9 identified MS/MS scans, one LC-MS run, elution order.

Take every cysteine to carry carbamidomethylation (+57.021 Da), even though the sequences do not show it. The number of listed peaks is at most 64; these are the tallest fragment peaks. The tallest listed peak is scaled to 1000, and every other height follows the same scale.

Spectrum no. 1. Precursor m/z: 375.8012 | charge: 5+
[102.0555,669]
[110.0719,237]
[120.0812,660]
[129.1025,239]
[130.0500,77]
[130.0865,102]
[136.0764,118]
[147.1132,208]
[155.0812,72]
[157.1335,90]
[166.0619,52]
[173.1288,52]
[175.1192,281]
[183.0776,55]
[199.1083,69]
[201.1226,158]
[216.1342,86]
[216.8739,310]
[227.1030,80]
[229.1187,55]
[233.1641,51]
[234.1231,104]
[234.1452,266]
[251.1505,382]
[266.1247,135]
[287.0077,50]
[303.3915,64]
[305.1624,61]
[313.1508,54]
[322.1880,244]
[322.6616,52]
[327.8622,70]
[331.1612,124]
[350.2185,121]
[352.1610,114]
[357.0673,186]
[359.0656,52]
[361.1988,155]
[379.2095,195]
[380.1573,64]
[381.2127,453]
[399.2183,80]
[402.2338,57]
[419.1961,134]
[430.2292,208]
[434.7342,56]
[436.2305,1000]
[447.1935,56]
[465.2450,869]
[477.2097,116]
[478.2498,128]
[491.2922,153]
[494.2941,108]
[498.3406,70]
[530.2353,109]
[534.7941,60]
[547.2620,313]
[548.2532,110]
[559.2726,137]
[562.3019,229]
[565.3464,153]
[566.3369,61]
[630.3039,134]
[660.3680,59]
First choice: HQLLEADISAHEDRLK (good, 90%)
Precursor mass error: +2.7 ppm
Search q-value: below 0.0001
Ions assigned: imm E (102.06), imm H (110.07), y1-H2O (129.10), y1-NH3 (130.09), y1 (147.11), b2 (266.12), b3-H2O (361.20), b3 (379.21), y6++ (399.22), y7++ (434.73), y8++ (478.25), y9++ (534.79), y5 (660.37)
Probably co-isolated: KSDVEAIFSK (3+, m/z 375.20): b2 (216.13), y2 (234.15), b3 (331.16), y3 (381.21), b4 (430.23), y4 (494.29), b5 (559.27)

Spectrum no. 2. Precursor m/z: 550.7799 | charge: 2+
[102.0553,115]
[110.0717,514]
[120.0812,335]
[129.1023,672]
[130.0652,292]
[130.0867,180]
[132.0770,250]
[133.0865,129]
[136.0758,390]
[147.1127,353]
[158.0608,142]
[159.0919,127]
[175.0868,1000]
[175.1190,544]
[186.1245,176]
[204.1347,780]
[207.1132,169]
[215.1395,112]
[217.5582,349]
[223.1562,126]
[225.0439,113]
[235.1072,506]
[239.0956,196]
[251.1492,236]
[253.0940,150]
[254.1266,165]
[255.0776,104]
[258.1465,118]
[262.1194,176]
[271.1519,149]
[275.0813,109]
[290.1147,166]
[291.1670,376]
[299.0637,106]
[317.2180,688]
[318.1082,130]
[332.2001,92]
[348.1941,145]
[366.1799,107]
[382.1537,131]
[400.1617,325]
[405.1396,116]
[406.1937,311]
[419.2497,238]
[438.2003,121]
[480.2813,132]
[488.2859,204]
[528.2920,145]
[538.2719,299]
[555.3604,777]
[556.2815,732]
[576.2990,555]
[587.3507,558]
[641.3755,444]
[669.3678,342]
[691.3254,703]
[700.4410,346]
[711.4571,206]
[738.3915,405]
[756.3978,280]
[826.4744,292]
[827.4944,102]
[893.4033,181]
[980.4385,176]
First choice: NCDGVPALVR (good, 90%)
Precursor mass error: +0.7 ppm
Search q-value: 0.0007
Ions assigned: y1 (175.12), b2 (275.08), y5 (555.36), y7 (711.46), y8 (826.47)

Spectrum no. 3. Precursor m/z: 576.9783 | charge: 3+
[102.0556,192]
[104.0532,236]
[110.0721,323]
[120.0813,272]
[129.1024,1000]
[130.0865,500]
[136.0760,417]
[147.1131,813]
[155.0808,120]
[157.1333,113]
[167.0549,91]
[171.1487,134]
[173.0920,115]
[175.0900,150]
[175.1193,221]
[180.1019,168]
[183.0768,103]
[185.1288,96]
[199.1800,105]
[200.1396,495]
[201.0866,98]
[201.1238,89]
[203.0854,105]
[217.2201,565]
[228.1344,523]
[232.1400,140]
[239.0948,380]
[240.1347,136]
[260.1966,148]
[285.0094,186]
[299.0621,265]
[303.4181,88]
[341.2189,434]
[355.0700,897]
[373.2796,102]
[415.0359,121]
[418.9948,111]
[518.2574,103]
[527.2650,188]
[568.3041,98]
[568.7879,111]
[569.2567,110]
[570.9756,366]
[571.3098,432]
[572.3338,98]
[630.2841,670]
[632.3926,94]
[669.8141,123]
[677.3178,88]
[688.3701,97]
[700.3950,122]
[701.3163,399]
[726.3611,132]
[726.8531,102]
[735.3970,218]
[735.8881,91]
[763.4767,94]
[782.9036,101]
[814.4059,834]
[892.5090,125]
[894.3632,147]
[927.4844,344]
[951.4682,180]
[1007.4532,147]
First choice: EAEKELHEKFDLLK (firm, 99%)
Precursor mass error: +2.1 ppm
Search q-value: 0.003
Ions assigned: a1 (102.06), imm H (110.07), imm F (120.08), y1-H2O (129.10), y1-NH3 (130.09), y1 (147.11), a2 (173.09), b2-H2O (183.08), b2 (201.09), y2 (260.20), y3 (373.28), b5-H2O (569.26), parent-H2O+++ (570.98), parent-NH3+++ (571.31), b11-H2O++ (669.81), y11++ (700.40), b12-H2O++ (726.36), b12-NH3++ (726.85), y6 (763.48), b13-H2O++ (782.90), y7 (892.51)
Probably co-isolated: NLILAPGEDGR (2+, m/z 577.81): y1 (175.12), b2 (228.13), y2 (232.14), b3 (341.22), y6 (630.28), y7 (701.32), y8 (814.41), y9 (927.48)

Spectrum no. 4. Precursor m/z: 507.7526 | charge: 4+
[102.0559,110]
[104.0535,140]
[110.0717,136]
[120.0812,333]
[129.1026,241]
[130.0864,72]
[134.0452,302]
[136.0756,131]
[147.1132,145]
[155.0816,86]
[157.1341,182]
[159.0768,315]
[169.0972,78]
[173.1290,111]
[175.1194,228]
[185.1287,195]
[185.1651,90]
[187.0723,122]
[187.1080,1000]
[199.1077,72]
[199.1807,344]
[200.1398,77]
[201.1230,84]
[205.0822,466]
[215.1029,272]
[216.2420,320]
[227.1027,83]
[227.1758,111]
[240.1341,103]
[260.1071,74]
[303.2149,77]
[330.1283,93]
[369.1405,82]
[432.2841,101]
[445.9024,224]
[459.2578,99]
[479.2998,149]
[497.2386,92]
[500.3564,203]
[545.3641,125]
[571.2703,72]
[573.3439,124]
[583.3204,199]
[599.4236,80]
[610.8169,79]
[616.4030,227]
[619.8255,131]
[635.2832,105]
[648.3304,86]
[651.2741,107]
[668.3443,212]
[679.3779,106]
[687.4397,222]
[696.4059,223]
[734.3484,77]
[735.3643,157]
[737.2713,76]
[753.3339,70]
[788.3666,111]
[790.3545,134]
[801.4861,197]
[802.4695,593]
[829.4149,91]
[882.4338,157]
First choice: QKFETPGVMQFSSEEKR (good, 90%)
Precursor mass error: +1.5 ppm
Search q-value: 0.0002
Ions assigned: imm E (102.06), imm M (104.05), imm F (120.08), y1 (175.12), b2-NH3 (240.13), y2 (303.21), y8-NH3++ (497.24), y9++ (571.27), y5 (648.33), b13++ (734.35), y6 (735.36), b14-NH3++ (790.35), y7 (882.43)

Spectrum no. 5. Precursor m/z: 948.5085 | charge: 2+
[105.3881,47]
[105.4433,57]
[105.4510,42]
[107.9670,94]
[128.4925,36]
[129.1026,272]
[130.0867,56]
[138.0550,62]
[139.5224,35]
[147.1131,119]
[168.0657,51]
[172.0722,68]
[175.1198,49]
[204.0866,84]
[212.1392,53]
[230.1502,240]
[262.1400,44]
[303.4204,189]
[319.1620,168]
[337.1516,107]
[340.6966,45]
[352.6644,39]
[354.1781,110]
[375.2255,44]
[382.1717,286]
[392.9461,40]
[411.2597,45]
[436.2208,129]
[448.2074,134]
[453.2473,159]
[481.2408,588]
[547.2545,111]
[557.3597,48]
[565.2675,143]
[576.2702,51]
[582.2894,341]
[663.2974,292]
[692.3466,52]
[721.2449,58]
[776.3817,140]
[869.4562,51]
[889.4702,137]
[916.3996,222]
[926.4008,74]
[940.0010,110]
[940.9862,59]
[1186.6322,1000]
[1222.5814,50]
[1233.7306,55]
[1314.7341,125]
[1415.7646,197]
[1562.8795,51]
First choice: [Gln->pyro-Glu]-QVGNVTKPTVIISQEGDK (firm, 99%)
Precursor mass error: +1.3 ppm
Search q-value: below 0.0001
Ions assigned: y1-H2O (129.10), y1-NH3 (130.09), y1 (147.11), int GN (172.07), int TK-H2O (212.14), int TK (230.15), y2 (262.14), y3 (319.16), a4 (354.18), b4 (382.17), int PTVI (411.26), y4 (448.21), a5 (453.25), b5 (481.24), b6-NH3 (565.27), y5 (576.27), b6 (582.29), y6 (663.30), y7 (776.38), y8 (889.47), parent-NH3++ (940.00), y11 (1186.63), b12 (1233.73), y12 (1314.73), y13 (1415.76)

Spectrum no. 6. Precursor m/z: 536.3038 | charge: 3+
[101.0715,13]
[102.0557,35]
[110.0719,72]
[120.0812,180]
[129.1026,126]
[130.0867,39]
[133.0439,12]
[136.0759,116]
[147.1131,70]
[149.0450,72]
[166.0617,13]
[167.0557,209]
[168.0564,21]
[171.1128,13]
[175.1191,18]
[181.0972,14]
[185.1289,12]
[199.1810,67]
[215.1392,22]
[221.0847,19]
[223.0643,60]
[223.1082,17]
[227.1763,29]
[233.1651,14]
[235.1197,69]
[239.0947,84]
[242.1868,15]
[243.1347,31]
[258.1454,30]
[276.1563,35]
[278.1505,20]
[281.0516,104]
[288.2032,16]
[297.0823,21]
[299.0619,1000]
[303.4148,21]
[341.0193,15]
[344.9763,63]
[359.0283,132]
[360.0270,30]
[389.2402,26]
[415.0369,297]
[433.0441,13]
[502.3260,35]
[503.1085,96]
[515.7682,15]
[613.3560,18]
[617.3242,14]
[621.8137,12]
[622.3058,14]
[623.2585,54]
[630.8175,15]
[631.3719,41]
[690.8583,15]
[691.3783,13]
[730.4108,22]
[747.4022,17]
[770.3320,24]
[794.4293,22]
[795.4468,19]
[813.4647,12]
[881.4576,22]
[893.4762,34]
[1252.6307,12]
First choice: LLKLEESYELIEK (firm, 99%)
Precursor mass error: +1.9 ppm
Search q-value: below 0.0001
Ions assigned: imm E (102.06), y1-H2O (129.10), y1-NH3 (130.09), imm Y (136.08), y1 (147.11), a2 (199.18), b2 (227.18), y2-H2O (258.15), y2 (276.16), y3 (389.24), y4 (502.33), y5-H2O (613.36), y5 (631.37), y11++ (690.86), y12++ (747.40), y6 (794.43), b7-H2O (795.45), b7 (813.46), y7 (881.46), y10 (1252.63)

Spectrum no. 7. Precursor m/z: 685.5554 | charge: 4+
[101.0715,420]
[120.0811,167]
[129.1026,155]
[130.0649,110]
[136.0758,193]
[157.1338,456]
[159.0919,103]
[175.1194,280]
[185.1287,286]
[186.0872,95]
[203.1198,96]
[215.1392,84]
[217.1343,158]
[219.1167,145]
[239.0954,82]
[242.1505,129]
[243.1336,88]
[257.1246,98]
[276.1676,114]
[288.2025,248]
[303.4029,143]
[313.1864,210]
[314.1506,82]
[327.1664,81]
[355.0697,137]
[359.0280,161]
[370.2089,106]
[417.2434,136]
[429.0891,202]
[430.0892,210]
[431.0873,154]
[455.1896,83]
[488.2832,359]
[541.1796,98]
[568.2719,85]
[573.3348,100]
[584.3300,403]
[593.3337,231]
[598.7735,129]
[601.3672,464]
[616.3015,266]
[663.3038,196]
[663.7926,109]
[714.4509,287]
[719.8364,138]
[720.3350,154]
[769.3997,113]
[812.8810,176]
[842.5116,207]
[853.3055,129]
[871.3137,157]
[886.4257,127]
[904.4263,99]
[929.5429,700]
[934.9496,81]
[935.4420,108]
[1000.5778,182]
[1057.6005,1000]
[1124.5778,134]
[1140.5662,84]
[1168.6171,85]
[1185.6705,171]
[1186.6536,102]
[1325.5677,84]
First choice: DHCQWGSPFSVIEYECKPNETR (firm, 99%)
Precursor mass error: +2.6 ppm
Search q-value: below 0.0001
Ions assigned: imm Q (101.07), imm F (120.08), imm Y (136.08), imm W (159.09), y1 (175.12), y2 (276.17), b4 (541.18), y9++ (598.77), y5 (616.30), y10++ (663.30), y11++ (719.84), y11++ 13C (720.34), y13++ (812.88), b7-H2O (853.31), b7 (871.31), y14++ (886.43), y7 (904.43), y15++ (934.95), y10 (1325.57)
Probably co-isolated: ALQGASQIIAEIR (2+, m/z 685.39): b2 (185.13), y2 (288.20), b3 (313.19), b4 (370.21), y3 (417.24), y4 (488.28), y5 (601.37), y6 (714.45), y7 (842.51), y8 (929.54), y9 (1000.58), y10 (1057.60)

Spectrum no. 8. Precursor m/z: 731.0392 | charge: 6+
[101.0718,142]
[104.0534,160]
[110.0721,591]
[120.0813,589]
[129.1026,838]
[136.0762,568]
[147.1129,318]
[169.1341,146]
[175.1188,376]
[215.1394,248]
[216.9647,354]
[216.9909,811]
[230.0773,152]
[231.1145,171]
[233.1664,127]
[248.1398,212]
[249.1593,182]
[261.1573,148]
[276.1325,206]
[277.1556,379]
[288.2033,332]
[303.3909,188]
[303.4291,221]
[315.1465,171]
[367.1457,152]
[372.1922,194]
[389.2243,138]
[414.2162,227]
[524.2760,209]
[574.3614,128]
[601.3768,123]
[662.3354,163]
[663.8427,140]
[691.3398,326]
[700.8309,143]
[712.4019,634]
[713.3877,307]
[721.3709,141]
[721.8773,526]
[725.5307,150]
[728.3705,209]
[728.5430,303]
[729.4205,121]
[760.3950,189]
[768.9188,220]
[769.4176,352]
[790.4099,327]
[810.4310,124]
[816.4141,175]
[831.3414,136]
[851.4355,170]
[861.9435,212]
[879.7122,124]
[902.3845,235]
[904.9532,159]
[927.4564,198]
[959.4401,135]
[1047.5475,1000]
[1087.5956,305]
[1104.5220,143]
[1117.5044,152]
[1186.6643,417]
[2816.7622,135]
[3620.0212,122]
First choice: QFLMSDKPLHLEASLDKEIYYHGEPISVNVHVTNNTNK (good, 90%)
Precursor mass error: +1.5 ppm
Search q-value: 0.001
Ions assigned: a1 (101.07), imm M (104.05), imm H (110.07), imm F (120.08), y1-H2O (129.10), imm Y (136.08), y1 (147.11), a2 (248.14), y2 (261.16), b2 (276.13), b3-NH3 (372.19), b3 (389.22), y12++ (663.84), y6 (691.34), y14-NH3++ (760.40), y14++ (768.92), y14++ 13C (769.42), y7 (790.41), y16++ (861.94), b16-NH3++ (904.95), y8 (927.46)

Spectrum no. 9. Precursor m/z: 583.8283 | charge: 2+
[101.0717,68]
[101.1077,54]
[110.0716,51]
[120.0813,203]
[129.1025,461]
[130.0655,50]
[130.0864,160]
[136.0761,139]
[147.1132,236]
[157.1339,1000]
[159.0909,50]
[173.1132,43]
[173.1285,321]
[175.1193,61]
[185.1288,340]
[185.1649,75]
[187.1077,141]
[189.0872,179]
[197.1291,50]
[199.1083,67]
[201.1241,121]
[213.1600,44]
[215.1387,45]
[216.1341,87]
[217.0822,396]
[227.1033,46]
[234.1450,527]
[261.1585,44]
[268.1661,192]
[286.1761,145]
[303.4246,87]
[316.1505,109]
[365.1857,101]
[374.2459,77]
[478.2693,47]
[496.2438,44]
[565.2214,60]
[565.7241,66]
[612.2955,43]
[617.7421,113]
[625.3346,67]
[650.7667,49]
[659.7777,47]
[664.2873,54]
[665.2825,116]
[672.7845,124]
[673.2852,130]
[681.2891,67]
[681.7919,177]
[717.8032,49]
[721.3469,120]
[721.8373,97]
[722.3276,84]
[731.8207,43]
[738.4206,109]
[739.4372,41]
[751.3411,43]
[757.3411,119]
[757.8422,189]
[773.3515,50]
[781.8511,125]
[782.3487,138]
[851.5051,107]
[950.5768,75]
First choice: SEVILFIMSK (firm, 99%)
Precursor mass error: +0.3 ppm
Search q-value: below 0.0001
Ions assigned: imm K (101.11), imm F (120.08), y1-H2O (129.10), y1-NH3 (130.09), y1 (147.11), a2 (189.09), y2-H2O (216.13), b2 (217.08), y2 (234.15), b3 (316.15), y3 (365.19), int ILF (374.25), y4 (478.27), y5 (625.33), y6 (738.42), y7 (851.51), y8 (950.58)

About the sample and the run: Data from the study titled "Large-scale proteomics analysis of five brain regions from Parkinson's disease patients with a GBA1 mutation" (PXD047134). organism=Homo sapiens. The sample: material: brain tissue; clinical group: idiopathic Parkinson's disease. The peptides result from digestion with trypsin. Fragmentation: HCD; instrument: Q Exactive HF.